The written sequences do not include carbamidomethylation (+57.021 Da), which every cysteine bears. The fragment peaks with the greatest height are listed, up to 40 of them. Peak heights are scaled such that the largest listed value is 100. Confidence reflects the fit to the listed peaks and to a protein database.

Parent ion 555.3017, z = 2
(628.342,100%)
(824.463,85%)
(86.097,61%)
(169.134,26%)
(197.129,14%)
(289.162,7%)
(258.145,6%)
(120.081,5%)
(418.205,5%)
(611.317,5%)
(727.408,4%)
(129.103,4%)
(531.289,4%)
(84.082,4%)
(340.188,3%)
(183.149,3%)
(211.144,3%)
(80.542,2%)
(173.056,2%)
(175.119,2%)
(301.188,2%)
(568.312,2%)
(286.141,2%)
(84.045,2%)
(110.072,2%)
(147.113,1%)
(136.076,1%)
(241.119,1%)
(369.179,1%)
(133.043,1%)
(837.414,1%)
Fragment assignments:
175.12 → y1
289.16 → y3
418.21 → y4
531.29 → y5
628.34 → y6
727.41 → y7
824.46 → y8
173.06 → b2
286.14 → b3
611.32 → y6-NH3
258.15 → a3
169.13 → internal PV-CO
183.15 → internal IP-CO
197.13 → internal PV
211.14 → internal IP
340.19 → internal PLE
84.05 → immonium E-H2O
86.10 → immonium L/I
Putative peptide: N[+0.9840]GIPVPLEGGR, probability 98%
Mods: deamidation on N1 | Formula: C48H80N14O16 | Theoretical neutral mass: 1108.5877 Da | Mass error: +1.1 ppm | Share of listed intensity explained: 92%

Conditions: Organism of origin: Schistosoma mansoni. The sample: material: esophageal fragment; time: adult, 45 days after mouse infection. Digested with trypsin.